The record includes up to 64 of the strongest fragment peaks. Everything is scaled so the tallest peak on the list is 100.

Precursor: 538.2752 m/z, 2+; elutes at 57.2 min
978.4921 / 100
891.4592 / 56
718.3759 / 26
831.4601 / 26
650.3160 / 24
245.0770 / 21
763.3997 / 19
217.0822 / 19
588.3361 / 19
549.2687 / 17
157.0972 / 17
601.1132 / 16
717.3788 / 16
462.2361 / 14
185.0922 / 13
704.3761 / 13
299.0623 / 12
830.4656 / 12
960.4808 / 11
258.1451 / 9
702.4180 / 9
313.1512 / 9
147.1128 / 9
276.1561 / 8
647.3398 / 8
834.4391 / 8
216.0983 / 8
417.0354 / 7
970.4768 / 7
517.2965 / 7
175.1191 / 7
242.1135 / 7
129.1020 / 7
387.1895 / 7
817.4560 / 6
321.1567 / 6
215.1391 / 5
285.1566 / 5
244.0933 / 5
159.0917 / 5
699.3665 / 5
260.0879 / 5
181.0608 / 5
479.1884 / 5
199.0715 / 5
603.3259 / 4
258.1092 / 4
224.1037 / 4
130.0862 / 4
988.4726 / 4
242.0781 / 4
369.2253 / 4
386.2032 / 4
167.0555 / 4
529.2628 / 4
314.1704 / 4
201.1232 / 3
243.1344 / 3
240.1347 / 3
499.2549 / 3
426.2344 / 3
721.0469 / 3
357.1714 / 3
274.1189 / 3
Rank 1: PSGALTSWEK 0.99
Mods: none
Calculated mass: 1074.5346 Da
Mass error: +1.2 ppm
Bonds covered: 9 of 9
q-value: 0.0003
Annotated peaks: y1 = 147.11, y2 = 276.16, y3 = 462.24, y4 = 549.27, y5 = 650.32, y6 = 763.40, y7 = 834.44, y8 = 891.46, y9 = 978.49, b2 = 185.09, b3 = 242.11, b4 = 313.15, b5 = 426.23, y1-H2O = 129.10, y1-NH3 = 130.09, y2-H2O = 258.15, y9-H2O = 960.48, b3-H2O = 224.10, a2 = 157.10, a4 = 285.16, int LT = 215.14, int SGA = 216.10, int SW = 274.12, imm. W = 159.09

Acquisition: Sample details: organism: Cuerna striata; material: spermatostyles (pooled from several males); extract: SDS-PAGE gel slice, in-gel tryptic digest; fraction: gel slice 3. Proteolysis: trypsin. The instrument was Orbitrap Fusion Lumos.